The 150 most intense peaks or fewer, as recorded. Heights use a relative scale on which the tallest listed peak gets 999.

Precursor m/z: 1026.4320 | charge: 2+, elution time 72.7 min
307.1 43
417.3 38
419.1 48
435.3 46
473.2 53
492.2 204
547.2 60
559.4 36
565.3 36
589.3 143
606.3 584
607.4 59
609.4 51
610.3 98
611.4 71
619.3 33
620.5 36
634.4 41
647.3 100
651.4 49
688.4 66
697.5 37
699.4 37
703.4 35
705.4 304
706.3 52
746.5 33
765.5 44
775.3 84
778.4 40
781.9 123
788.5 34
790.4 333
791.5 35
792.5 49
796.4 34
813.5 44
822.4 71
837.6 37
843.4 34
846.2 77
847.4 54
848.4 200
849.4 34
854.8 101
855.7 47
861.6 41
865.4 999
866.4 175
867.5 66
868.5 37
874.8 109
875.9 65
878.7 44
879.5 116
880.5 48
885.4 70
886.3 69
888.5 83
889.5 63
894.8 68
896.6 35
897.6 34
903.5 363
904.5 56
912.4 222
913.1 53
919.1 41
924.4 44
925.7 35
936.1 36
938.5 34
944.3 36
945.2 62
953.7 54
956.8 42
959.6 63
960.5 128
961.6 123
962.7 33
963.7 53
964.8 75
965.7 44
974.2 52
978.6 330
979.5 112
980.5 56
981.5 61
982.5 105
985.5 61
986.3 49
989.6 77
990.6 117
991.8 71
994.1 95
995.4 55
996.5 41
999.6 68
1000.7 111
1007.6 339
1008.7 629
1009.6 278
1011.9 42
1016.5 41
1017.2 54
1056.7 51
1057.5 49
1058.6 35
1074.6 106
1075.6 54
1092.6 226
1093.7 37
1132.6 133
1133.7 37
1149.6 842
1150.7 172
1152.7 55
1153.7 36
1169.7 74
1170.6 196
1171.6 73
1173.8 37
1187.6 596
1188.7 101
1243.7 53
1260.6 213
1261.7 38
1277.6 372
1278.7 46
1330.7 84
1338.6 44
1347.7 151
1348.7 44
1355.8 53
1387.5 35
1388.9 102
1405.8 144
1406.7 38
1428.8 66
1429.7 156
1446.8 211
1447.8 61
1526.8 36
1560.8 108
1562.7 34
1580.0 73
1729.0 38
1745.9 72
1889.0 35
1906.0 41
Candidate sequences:
1. DIDEC(pam)QQGNLC(cam)VNGQC(cam)K (probable, 90%)
PTMs: propionamide on C5, carbamidomethylation on C11 and carbamidomethylation on C16
Chemical formula: C79H130N26O32S3
Monoisotopic mass: 2050.8507 Da
Cleavages seen: 14 of 16
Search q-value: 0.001
Protein: Latent-transforming growth factor beta-binding protein 1 (LTBP1, Q14766)
Residues: 1079-1095
Annotated peaks:
y2 307.1
y3 435.3
y4 492.2
y5 606.3
y6 705.4
y7 865.4
y8 978.6
y9 1092.6
y10 1149.6
y11 1277.6
y12 1405.8
y13²⁺ 790.4
y14²⁺ 854.8
y15²⁺ 912.4
b4 473.2
b5 647.3
b6 775.3
b7 903.5
b8 960.5
b9 1074.6
b10 1187.6
b11 1347.7
b12 1446.8
b13 1560.8
b15 1745.9
y3-H2O 417.3
y5-NH3 589.3
y6-NH3 688.4
y7-NH3 848.4
y10-NH3 1132.6
y11-NH3 1260.6
y13-NH3 1562.7
b7-H2O 885.4
b9-NH3 1057.5
b10-H2O 1169.7
b10-NH3 1170.6
b11-NH3 1330.7
b12-NH3 1429.7
a5 619.3
y5+i 607.4
y6+i 706.3
y7-NH3+i 849.4
y7+i 866.4
b7+i 904.5
y8+i 979.5
b9-NH3+i 1058.6
y9+i 1093.7
y10-NH3+i 1133.7
y10+i 1150.7
b10-NH3+i 1171.6
b10+i 1188.7
y11-NH3+i 1261.7
y11+i 1278.7
b11+i 1348.7
y12+i 1406.7
b12+i 1447.8

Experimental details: The biological source of the sample is Homo sapiens. The sample: material: carotid atherosclerotic plaque tissue; clinical group: carotid atherosclerosis; method: SDS-PAGE in-gel tryptic digest, label-free LC-MS/MS; fraction: gel band 2. Proteins were subjected to digestion with trypsin. Fragmentation mode: CID. Fragment m/z values are accurate only to about 0.5.